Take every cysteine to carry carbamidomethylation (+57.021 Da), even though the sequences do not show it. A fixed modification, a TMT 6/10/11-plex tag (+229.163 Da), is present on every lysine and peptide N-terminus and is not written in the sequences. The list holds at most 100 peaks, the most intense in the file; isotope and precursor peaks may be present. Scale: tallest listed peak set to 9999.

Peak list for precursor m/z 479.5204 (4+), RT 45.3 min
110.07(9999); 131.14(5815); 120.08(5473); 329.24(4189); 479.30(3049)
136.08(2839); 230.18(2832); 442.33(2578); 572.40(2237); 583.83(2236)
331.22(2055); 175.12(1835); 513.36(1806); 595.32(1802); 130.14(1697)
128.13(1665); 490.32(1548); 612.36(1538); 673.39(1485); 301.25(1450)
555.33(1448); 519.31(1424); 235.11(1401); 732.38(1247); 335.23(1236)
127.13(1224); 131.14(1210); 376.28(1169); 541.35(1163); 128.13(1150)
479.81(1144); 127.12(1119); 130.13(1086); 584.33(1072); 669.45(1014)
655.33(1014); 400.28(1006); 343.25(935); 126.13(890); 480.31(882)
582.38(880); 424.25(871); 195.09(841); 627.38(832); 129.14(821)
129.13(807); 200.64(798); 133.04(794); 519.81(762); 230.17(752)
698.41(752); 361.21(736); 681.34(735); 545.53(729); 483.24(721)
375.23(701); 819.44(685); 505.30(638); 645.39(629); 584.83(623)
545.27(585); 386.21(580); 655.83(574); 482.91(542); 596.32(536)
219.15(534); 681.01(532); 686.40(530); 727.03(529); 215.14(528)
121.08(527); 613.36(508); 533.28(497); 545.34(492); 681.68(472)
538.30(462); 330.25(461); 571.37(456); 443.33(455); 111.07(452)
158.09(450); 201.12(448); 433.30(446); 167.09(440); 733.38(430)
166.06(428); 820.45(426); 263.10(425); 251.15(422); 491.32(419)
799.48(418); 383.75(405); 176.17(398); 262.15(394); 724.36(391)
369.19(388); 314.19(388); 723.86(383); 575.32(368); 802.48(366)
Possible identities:
1. LPDGHEFKFPNR (confident)
PTMs: only the fixed ones
Mass error: +0.4 ppm
Bonds covered: 8 of 11
Protein: Galectin-1 (Lgals1, P16045)
Order taken from the database: P2-D3, F7-K8, P10-N11
Ions assigned:
110.07 → imm H
111.07 → imm H isotope
120.08 → imm F
121.08 → imm F isotope
126.13 → reporter ion
127.12 → reporter ion
127.13 → reporter ion
128.13 → reporter ion
128.13 → reporter ion
129.13 → reporter ion
129.14 → reporter ion
130.13 → reporter ion
130.14 → reporter ion
131.14 → reporter ion
131.14 → reporter ion
158.09 → y1-NH3
175.12 → y1
230.17 → cleaved tag
343.25 → b1
369.19 → y3-NH3
386.21 → y3
519.31 → y6^2+
519.81 → y6^2+ isotope
533.28 → y4
555.33 → b3
575.32 → y7-NH3^2+
583.83 → y7^2+
584.33 → y7^2+ isotope
584.83 → y7^2+ 2nd isotope
612.36 → b4
613.36 → b4 isotope

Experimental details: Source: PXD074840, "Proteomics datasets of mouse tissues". Sampled organism(s): Mus musculus. The sample: strain: C57BL/6N; sex: male and female mixed in TMT set. Enzymatic digestion was performed using trypsin. The instrument was Orbitrap Exploris 240, and the fragmentation method was HCD.